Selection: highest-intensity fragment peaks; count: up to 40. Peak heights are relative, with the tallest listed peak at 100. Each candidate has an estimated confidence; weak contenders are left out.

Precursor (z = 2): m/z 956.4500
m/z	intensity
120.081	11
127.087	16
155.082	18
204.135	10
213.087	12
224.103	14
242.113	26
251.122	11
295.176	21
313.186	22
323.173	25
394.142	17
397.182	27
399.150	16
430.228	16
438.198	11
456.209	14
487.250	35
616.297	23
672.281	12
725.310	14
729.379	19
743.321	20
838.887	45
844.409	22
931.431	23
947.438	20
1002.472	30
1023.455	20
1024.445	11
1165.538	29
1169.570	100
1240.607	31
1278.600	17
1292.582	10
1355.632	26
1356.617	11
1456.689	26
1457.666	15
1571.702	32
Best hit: GPSVDTDAPDLDIEGPEGK
Estimated probability: 0.99
Precursor mass error: +5.7 ppm; Matched intensity: 64%; Organism: Homo sapiens; Precursor neutral mass: 1910.885 Da; Residues whose order the peaks leave open: G1-P2, P9-L11, P16-E17, G18-K19
Peak assignments:
- y2, 204.135
- y4, 430.228
- y5, 487.250
- y6, 616.297
- y7, 729.379
- y8, 844.409
- y11, 1169.570
- y12, 1240.607
- y13, 1355.632
- y14, 1456.689
- y15, 1571.702
- b2, 155.082
- b3, 242.113
- b5, 456.209
- b7, 672.281
- b8, 743.321
- b3-H2O, 224.103
- b4-H2O, 323.173
- b5-H2O, 438.198
- b8-H2O, 725.310
- a2, 127.087
- precursor-H2O(2+), 947.438
- int PD, 213.087
- int DAPD, 399.150

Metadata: Material from Homo sapiens was analysed. Tandem mass spectra were obtained by HCD.